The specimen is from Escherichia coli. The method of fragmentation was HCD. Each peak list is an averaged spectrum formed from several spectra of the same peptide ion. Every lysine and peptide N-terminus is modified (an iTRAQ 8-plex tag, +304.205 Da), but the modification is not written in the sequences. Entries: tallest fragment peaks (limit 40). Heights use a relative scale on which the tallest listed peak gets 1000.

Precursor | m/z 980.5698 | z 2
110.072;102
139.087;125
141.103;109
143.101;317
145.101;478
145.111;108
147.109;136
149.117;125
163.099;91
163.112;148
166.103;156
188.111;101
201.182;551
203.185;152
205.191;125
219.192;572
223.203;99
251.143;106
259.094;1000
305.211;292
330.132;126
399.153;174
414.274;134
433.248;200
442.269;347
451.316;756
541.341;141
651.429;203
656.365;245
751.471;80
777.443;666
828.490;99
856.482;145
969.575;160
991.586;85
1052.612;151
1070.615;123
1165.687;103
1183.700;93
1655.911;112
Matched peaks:
- y1 +K, 451.316
- y4 +PND, 777.443
- y6 +TI, 991.586
- b1 +H, 442.269
- b2 +V, 541.341
- b3 +D, 656.365
- b5 +SL, 856.482
- b6 +I, 969.575
- b7 +T, 1070.615
- b8 +I, 1183.700
- b7-H2O, 1052.612
- b8-H2O, 1165.687
- a1, 414.274
- a5, 828.490
- immonium H, 110.072
- cleaved tag, 305.211
Shortlist: {"HVDSLITIPNDK": "99%"}
Mods: only the fixed ones | Formula: C73[13C]14H146N22[15N]2O26 | Monoisotopic mass: 1959.1250 Da | Cleavages seen: 8 of 11 | Species: Escherichia coli